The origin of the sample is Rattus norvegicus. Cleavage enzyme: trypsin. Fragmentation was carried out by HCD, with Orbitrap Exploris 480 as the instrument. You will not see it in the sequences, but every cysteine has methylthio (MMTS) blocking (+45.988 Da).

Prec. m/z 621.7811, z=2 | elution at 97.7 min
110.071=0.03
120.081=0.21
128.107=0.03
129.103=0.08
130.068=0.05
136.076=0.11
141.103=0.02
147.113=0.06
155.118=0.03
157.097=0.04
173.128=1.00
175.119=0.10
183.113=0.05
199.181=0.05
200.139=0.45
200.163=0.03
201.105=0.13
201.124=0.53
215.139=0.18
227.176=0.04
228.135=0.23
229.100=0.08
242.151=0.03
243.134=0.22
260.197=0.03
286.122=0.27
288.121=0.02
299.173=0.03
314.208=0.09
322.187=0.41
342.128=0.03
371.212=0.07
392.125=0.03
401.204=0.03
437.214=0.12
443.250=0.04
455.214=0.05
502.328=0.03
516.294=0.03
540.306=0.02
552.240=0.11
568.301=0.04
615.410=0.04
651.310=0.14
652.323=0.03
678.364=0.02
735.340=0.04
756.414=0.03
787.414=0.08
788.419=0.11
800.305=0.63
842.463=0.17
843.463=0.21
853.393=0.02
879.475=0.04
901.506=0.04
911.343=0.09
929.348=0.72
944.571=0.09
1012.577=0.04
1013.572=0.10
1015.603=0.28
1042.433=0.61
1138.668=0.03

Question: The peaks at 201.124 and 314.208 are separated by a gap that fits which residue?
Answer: The difference is 113.084, which corresponds to leucine or isoleucine (L/I), residue mass 113.084.

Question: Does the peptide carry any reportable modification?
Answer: Nope.

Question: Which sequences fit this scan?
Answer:
- SIIECVDDFR (confident, 99%)

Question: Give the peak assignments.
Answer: 175.119: y1; 322.187: y2; 437.214: y3; 552.240: y4; 651.310: y5; 800.305: y6; 929.348: y7; 1042.433: y8; 201.124: b2; 314.208: b3; 443.250: b4; 911.343: y7-H2O; 183.113: b2-H2O; 173.128: a2; 199.181: int II-CO; 215.139: int IE-CO; 227.176: int II; 243.134: int IE; 120.081: imm. F
Likely interfering peptide: NIASEIILEIK, 2+, precursor 621.87. Ions: 147.113: y1; 228.135: b2; 260.197: y2; 299.173: b3; 615.410: y5; 944.571: y8; 1015.603: y9